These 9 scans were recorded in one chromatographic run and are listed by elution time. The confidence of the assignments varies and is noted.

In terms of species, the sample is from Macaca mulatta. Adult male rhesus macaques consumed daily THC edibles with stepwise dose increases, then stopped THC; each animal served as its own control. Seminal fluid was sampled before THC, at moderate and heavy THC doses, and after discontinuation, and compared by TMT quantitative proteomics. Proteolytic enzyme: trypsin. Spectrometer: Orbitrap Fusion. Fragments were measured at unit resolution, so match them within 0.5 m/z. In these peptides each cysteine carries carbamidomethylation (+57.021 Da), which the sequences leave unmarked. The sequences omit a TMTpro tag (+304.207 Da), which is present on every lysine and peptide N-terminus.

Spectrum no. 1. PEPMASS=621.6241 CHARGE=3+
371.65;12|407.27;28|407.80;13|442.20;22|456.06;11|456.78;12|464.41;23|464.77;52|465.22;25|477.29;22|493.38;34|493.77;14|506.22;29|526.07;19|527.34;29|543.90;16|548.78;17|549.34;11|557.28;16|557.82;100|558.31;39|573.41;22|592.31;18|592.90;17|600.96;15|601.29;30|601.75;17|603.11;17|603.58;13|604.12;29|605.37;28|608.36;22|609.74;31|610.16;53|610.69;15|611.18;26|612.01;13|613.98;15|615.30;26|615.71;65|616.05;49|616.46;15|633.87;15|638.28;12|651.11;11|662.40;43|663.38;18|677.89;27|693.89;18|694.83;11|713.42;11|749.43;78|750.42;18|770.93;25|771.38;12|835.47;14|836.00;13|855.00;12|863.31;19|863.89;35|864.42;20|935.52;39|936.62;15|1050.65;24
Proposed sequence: HGENAN[Deamidated]GESGQSTNR 0.98
Calculated mass: 1861.8475 Da
Precursor mass error: +1.6 ppm
Bond coverage: 7 of 14
Fragment assignments: 557.82 b8²⁺; 749.43 y7; 615.71 p-H2O³⁺; 464.77 b6²⁺; 662.40 y6; 935.52 y9; 493.38 b7²⁺; 601.29 b9²⁺; 407.27 b5²⁺; 605.37 y5; 477.29 y4; 526.07 y10²⁺; 693.89 b11²⁺; 663.38 y6 M+1; 750.42 y7 M+1; 936.62 y9 M+1

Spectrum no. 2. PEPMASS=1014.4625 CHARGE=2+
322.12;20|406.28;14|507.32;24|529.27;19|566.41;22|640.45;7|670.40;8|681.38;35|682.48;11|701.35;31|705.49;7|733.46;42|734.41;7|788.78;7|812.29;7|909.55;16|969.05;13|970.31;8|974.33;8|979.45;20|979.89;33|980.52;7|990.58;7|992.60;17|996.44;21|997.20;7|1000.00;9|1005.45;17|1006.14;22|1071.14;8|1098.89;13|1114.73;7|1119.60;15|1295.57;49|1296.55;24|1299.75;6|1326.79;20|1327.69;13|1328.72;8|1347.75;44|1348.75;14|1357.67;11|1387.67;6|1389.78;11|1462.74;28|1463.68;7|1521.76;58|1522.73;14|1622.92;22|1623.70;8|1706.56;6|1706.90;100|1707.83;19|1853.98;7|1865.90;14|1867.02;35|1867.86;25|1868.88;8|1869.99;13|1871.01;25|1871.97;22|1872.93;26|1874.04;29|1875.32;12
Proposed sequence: TTPEPCELDDEDFR 0.99
Calculated mass: 2026.9114 Da
Precursor mass error: -0.5 ppm
Bond coverage: 9 of 13
Fragment assignments: 1706.90 b12; 1521.76 y12; 1295.57 y10; 1347.75 b9; 733.46 b4; 681.38 y5; 1462.74 b10; 507.32 b2; 1296.55 y10 M+1; 1622.92 y13; 566.41 y4; 322.12 y2; 1707.83 b12 M+1; 1005.45 p-H2O²⁺; 909.55 y7; 1119.60 b7; 1522.73 y12 M+1; 406.28 b1; 1348.75 b9 M+1; 682.48 y5 M+1; 1853.98 b13; 1463.68 b10 M+1; 990.58 b6; 734.41 b4 M+1; 705.49 a4

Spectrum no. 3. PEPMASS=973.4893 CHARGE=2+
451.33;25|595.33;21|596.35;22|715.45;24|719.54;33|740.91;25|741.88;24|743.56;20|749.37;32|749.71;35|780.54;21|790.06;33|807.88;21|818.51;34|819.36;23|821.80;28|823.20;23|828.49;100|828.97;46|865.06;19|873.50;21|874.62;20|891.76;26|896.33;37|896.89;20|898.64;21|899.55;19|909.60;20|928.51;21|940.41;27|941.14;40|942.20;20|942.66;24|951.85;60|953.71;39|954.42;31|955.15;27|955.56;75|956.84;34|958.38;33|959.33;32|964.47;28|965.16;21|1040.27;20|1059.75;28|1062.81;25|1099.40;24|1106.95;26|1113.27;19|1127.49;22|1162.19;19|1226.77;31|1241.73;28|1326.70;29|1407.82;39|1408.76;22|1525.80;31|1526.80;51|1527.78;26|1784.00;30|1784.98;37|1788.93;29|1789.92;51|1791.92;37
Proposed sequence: DSIVVNCEEGYSLR selected as M+1 0.35
Fragment assignments: 1407.82 b10; 818.51 b5; 719.54 b4; 1226.77 y10; 1525.80 y13; 819.36 b5 M+1; 1408.76 b10 M+1; 1127.49 y9; 595.33 y5

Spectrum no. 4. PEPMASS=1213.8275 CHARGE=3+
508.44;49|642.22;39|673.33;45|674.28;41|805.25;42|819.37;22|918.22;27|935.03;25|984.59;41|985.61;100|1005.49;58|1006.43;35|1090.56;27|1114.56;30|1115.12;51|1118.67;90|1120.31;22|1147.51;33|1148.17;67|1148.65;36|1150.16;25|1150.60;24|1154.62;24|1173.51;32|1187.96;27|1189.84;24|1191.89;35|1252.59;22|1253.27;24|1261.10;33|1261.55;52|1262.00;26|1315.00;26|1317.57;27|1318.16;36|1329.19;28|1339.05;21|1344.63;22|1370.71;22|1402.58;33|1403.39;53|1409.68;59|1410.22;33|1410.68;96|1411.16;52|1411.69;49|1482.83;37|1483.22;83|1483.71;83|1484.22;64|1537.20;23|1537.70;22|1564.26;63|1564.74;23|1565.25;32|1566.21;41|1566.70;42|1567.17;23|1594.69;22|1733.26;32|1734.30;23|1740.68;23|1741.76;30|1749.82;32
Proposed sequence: FDYCDIPECEDECMHCSGENYDGK selected as M+1 0.40; FDYCDIPECEDECMHCSGEN[Deamidated]YDGK 0.10
The 1 Da shift has two readings: isotope or deamidation.
Fragment assignments (top candidate): 1118.67 b6; 1148.17 y16²⁺; 1005.49 b5; 508.44 y2; 1566.21 b22²⁺; 1006.43 b5 M+1; 1261.10 y18²⁺; 1173.51 y8; 1317.57 y19²⁺; 1090.56 a6; 1344.63 b8

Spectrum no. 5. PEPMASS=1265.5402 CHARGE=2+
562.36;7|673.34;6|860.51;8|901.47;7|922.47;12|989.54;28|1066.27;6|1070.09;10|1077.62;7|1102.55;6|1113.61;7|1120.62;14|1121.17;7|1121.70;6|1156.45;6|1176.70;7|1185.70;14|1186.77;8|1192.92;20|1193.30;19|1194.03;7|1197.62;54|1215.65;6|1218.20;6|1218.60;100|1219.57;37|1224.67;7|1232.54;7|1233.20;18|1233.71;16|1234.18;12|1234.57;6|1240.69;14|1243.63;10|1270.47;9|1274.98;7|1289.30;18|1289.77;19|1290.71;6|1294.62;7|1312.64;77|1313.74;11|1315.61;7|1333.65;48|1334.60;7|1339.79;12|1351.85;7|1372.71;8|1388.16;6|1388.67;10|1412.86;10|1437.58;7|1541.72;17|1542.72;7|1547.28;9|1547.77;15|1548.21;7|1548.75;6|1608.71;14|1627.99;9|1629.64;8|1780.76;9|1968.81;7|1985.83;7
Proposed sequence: AWSTGDCDN[Deamidated]GGDEWEQEIR 0.99
Calculated mass: 2529.0675 Da
Precursor mass error: -0.7 ppm
Bond coverage: 8 of 18
Fragment assignments: 1218.60 y10; 1312.64 b9; 1197.62 b8; 1333.65 y11; 1219.57 y10 M+1; 989.54 y7; 1541.72 b12; 1608.71 y13; 922.47 b6; 1313.74 b9 M+1; 1780.76 y15; 860.51 y6; 1542.72 b12 M+1; 1294.62 b9-H2O; 1334.60 y11 M+1; 1315.61 y11-H2O; 1985.83 b15; 562.36 b2

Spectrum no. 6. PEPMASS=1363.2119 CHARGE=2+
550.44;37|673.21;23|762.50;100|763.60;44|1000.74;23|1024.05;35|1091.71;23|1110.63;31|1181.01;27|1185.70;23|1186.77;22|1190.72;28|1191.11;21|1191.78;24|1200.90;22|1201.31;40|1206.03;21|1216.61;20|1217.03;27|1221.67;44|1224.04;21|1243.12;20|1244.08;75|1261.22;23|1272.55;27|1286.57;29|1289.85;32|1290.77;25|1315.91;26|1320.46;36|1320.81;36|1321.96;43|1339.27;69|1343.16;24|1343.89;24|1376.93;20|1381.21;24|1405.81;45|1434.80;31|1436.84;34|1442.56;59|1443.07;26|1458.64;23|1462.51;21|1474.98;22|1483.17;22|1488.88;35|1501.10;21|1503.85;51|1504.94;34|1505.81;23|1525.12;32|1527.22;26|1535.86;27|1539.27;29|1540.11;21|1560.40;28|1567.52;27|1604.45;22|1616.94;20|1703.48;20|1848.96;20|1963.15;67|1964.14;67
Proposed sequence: no peptide assigned

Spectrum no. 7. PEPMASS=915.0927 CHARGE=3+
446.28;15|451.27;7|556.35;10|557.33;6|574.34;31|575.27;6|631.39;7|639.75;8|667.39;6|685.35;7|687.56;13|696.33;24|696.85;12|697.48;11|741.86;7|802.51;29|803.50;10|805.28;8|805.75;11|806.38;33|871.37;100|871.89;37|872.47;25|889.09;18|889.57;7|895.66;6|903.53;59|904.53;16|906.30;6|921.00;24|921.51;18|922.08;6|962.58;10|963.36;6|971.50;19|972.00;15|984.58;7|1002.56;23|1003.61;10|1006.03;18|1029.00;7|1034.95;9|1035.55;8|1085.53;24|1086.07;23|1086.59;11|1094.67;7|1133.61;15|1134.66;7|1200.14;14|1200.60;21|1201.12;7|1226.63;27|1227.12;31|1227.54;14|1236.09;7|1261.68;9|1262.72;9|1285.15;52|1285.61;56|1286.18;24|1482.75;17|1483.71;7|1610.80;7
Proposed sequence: DN[Deamidated]GDVCQDCIQMVTDIQTAVR 0.90
Calculated mass: 2742.2584 Da
Precursor mass error: -0.8 ppm
Bond coverage: 14 of 20
Fragment assignments: 871.37 b12²⁺; 903.53 y8; 1285.15 b20²⁺; 806.38 b5; 574.34 y5; 802.51 y7; 1226.63 b19-H2O²⁺; 921.00 b13²⁺; 1085.53 b16²⁺; 1002.56 y9; 971.50 b14²⁺; 1482.75 b10; 904.53 y8 M+1; 1133.61 y10; 446.28 y4; 1200.14 b18²⁺; 687.56 y6; 805.75 b11²⁺; 803.50 y7 M+1; 1003.61 y9 M+1; 556.35 y5-H2O; 962.58 b14-H2O²⁺; 1261.68 y11; 1262.72 y11 M+1; 1134.66 y10 M+1; 631.39 y11²⁺; 984.58 y9-H2O; 1610.80 b11; 685.35 b9²⁺; 1029.00 b15²⁺; 1094.67 b7; 1483.71 b10 M+1; 741.86 b10²⁺; 889.57 y15²⁺

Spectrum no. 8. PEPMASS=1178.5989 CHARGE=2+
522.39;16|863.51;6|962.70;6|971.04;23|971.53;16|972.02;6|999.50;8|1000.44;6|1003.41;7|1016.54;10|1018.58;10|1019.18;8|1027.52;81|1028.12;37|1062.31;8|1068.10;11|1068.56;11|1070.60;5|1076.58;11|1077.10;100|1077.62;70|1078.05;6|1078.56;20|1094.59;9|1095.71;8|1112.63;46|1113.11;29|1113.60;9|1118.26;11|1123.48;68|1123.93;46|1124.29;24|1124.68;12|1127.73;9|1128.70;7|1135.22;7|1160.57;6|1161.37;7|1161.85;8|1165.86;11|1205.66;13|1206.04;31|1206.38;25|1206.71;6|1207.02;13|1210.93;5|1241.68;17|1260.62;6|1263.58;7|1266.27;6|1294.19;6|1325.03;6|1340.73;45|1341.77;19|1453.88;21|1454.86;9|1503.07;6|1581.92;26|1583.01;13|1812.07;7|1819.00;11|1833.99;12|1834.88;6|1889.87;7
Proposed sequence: TQGGSQTNYVLQTEELVAN 0.90
Calculated mass: 2355.1879 Da
Precursor mass error: -2.0 ppm
Bond coverage: 7 of 18
Fragment assignments: 1340.73 b10; 1581.92 b12; 1453.88 b11; 1078.56 b8; 1341.77 b10 M+1; 1241.68 b9; 1583.01 b12 M+1; 1016.54 y9; 1454.86 b11 M+1; 999.50 y9-NH3; 1812.07 b14; 863.51 b6; 1260.62 y11-H2O; 1000.44 y9-NH3 M+1

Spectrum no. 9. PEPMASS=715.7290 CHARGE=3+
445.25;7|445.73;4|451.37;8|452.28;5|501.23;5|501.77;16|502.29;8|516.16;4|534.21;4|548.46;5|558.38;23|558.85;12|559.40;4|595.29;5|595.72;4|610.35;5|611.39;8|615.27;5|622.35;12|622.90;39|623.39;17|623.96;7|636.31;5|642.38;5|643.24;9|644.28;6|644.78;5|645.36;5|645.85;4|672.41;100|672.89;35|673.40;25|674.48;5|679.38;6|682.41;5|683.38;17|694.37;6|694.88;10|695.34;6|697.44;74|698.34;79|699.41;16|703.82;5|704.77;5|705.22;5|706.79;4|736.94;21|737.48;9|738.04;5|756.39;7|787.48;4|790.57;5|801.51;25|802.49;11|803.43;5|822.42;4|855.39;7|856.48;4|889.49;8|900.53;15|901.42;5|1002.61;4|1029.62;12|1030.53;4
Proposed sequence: EGEAVVLLEVEPDLTAR selected as M+1 0.90
Calculated mass: 2143.1697 Da
Bond coverage: 7 of 16
Protein match: Syndecan (SDC1, A0A5F7ZE20)
Residues: 296-312
Fragment assignments: 672.41 y6; 622.90 b9²⁺; 672.89 b10²⁺; 801.51 y7; 558.38 b8²⁺ or y5-NH3; 736.94 b11²⁺; 900.53 y8; 1029.62 y9; 802.49 y7 M+1; 889.49 b6; 790.57 b5; 901.42 y8 M+1; 1002.61 b7; 1030.53 y9 M+1